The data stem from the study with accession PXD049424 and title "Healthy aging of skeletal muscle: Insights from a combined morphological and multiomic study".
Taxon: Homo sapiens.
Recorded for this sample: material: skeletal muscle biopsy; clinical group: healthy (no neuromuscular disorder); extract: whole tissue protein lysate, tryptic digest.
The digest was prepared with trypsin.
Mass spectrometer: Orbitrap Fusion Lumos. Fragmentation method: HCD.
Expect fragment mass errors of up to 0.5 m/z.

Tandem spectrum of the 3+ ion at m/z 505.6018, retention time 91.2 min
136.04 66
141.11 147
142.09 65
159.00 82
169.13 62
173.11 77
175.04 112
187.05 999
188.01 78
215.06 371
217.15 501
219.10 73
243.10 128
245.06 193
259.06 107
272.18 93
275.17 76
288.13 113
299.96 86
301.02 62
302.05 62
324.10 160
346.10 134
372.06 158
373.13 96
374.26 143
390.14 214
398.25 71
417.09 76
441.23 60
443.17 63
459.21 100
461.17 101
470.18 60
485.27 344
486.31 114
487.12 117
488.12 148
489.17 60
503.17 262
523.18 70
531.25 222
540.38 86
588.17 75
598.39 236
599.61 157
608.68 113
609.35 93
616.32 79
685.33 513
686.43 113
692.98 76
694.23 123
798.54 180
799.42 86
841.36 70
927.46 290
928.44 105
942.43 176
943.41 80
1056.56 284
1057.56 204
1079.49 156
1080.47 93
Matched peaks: -
Peptide call: unidentified
Measured neutral mass: 1513.784 Da